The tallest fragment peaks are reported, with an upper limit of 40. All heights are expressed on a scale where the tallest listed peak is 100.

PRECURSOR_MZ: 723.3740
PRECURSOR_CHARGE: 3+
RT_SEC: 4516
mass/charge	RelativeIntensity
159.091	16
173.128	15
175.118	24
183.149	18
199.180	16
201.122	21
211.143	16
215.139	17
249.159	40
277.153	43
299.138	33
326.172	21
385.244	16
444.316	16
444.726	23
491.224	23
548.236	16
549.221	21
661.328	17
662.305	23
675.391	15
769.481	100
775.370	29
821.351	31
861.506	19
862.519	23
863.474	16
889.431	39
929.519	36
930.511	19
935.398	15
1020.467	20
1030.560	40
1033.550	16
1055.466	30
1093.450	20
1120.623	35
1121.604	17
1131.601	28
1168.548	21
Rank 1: QWGGHLINMTTC[Carbamidomethyl]PEVILAK
Estimated confidence: 90%
PTMs: carbamidomethylation on C12
Formula: C96H154N26O27S2
Calculated mass: 2167.0918 Da
Cleavages seen: 5 of 18
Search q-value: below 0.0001
Taxon: Nasonia vitripennis
Measured neutral mass: 2167.100 Da
Residues the ladder does not order: Q1-M9, P13-V15, I16-K19
Assigned peaks: 159.091 [W immonium] | 201.122 [y2-NH3] | 326.172 [internal PEV] | 385.244 [y7++] | 444.316 [y4] | 444.726 [b8-H2O++] | 548.236 [b5-H2O] | 549.221 [b5-NH3] | 661.328 [b6-H2O] | 662.305 [b6-NH3] | 769.481 [y7] | 889.431 [b8-NH3] | 929.519 [y8] | 1020.467 [b9-NH3] | 1030.560 [y9] | 1131.601 [y10]

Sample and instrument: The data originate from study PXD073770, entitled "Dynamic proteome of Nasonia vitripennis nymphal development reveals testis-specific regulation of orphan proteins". Sample from Nasonia vitripennis. The protease here was trypsin. The mass spectrometer used for acquisition was Q Exactive HF.